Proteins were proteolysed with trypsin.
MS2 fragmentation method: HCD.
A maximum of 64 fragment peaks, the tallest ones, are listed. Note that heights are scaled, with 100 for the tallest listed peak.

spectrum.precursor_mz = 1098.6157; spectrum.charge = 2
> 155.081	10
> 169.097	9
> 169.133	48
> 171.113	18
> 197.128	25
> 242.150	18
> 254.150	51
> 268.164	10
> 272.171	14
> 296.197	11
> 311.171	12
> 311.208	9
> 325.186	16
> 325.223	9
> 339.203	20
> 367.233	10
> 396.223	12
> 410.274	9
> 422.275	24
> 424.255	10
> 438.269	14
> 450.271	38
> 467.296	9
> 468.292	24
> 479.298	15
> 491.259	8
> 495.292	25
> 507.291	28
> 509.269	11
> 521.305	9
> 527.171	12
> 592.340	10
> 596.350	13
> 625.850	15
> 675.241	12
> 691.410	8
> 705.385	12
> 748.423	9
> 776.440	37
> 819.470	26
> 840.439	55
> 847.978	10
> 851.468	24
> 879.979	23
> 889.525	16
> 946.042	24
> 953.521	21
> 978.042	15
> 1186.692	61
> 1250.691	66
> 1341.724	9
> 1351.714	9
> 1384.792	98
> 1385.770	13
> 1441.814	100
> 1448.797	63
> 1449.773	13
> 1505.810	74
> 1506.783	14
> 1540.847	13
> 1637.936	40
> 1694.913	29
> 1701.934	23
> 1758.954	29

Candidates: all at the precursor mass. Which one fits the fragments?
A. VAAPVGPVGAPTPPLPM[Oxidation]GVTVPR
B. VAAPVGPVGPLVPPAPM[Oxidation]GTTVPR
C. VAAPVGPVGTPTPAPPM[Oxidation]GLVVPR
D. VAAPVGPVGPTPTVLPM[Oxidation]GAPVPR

Choose D, VAAPVGPVGPTPTVLPM[Oxidation]GAPVPR. The b and y ion matches total 17 for A, 17 for B, 18 for C and 21 for D.

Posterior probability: 99%
Matched peaks: 171.113 b(2) | 242.150 b(3) | 254.150 PVG internal | 268.164 APV internal | 272.171 y(2) | 311.171 GPVG internal | 311.208 a(4) | 325.186 APVG internal | 339.203 b(4) | 410.274 a(5) | 438.269 b(5) | 450.271 PVGPV internal | 467.296 a(6) | 468.292 y(4) | 495.292 b(6) | 507.291 PVGPVG internal | 592.340 b(7) | 596.350 y(6) | 625.850 y(12)^2 | 691.410 b(8) | 776.440 y(8)-CH4SO | 819.470 y(17)-CH4SO^2 | 840.439 y(8) | 847.978 y(18)-CH4SO^2 | 851.468 y(17)^2 | 879.979 y(18)^2 | 889.525 y(9)-CH4SO | 946.042 y(20)-CH4SO^2 | 953.521 y(9) | 978.042 y(20)^2 | 1186.692 y(12)-CH4SO | 1250.691 y(12) | 1384.792 y(14)-CH4SO | 1441.814 y(15)-CH4SO | 1448.797 y(14) | 1505.810 y(15) | 1637.936 y(17)-CH4SO | 1701.934 y(17) | 1758.954 y(18)